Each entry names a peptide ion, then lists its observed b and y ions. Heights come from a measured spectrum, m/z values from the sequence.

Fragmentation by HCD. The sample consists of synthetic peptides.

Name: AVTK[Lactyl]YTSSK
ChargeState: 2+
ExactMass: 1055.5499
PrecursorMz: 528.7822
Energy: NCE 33
MZ: [147.113, 171.113, 234.145, 272.160, 321.177, 393.206, 422.225, 443.729, 493.264, 585.288, 785.404, 886.452, 985.520]
rel: [8, 35, 10, 4, 18, 3, 22, 27, 2, 62, 32, 100, 2]
annotation: ["y1", "b2", "y2", "b3", "y3", "y6²⁺", "y4", "y7²⁺", "y8²⁺", "y5", "y6", "y7", "y8"]

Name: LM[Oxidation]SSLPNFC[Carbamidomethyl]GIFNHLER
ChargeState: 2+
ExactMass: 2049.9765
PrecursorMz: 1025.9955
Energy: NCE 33
MZ: [175.119, 261.127, 304.162, 348.159, 417.246, 435.191, 554.305, 668.347, 815.416, 928.500, 985.521]
rel: [74, 100, 27, 42, 29, 33, 52, 37, 68, 11, 67]
annotation: ["y1", "b2", "y2", "b3", "y3", "b4", "y4", "y5", "y6", "y7", "y8"]

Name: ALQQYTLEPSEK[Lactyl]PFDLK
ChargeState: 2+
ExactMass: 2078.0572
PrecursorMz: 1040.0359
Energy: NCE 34
MZ: [147.113, 185.128, 260.197, 313.187, 375.224, 441.246, 522.292, 604.309, 619.345, 705.357, 819.461, 948.504, 1035.536, 1132.589, 1261.631, 1374.715, 1475.763, 1638.826]
rel: [28, 16, 24, 32, 7, 10, 3, 5, 100, 4, 21, 4, 4, 77, 14, 9, 13, 5]
annotation: ["y1", "b2", "y2", "b3", "y3", "b4", "y4", "b5", "y5", "b6", "y6", "y7", "y8", "y9", "y10", "y11", "y12", "y13"]

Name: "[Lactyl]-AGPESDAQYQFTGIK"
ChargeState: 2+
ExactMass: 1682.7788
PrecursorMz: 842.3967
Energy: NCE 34
MZ: [144.066, 147.113, 201.087, 260.197, 298.140, 317.218, 418.266, 427.182, 514.214, 565.334, 629.241, 693.393, 700.278, 742.357, 856.456, 984.515, 991.400, 1055.552, 1170.579, 1257.611, 1386.654]
rel: [11, 60, 19, 14, 75, 49, 81, 58, 12, 88, 19, 39, 11, 22, 93, 56, 11, 100, 74, 98, 39]
annotation: ["b1", "y1", "b2", "y2", "b3", "y3", "y4", "b4", "b5", "y5", "b6", "y6", "b7", "y13²⁺", "y7", "y8", "b9", "y9", "y10", "y11", "y12"]

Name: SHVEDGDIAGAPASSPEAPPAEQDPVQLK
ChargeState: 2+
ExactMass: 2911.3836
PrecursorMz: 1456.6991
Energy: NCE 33
MZ: [225.098, 324.167, 453.209, 568.236, 584.377, 740.285, 853.369, 1052.464, 1221.647]
rel: [89, 66, 35, 30, 100, 96, 47, 92, 70]
annotation: ["b2", "b3", "b4", "b5", "y5", "b7", "b8", "b11", "y11"]

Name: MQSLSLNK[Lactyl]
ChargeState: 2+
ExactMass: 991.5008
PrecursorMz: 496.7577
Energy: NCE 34
MZ: [219.134, 260.106, 333.177, 347.138, 446.261, 460.222, 533.293, 547.254, 660.339, 774.381]
rel: [100, 67, 62, 47, 7, 5, 5, 7, 4, 2]
annotation: ["y1", "b2", "y2", "b3", "y3", "b4", "y4", "b5", "b6", "b7"]

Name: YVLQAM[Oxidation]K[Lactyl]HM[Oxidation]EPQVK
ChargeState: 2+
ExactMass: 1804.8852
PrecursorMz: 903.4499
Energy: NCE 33
MZ: [147.113, 246.181, 263.139, 376.223, 471.293, 747.371]
rel: [30, 17, 100, 17, 83, 22]
annotation: ["y1", "y2", "b2", "b3", "y4", "y6"]

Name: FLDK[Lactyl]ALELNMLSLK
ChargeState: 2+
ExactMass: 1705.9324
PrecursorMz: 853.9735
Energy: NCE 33
MZ: [147.113, 260.197, 261.160, 347.229, 376.187, 460.313, 576.303, 591.353, 647.340, 666.384, 705.396, 724.379, 760.424, 818.480, 889.467, 947.523, 1002.551, 1060.607, 1116.594, 1131.644, 1247.634, 1331.760, 1446.787]
rel: [17, 11, 41, 46, 25, 22, 12, 17, 19, 3, 33, 2, 5, 45, 6, 71, 2, 100, 2, 92, 3, 21, 40]
annotation: ["y1", "y2", "b2", "y3", "b3", "y4", "b4", "y5", "b5", "y11²⁺", "y6", "b12²⁺", "b6", "y7", "b7", "y8", "b8", "y9", "b9", "y10", "b10", "y11", "y12"]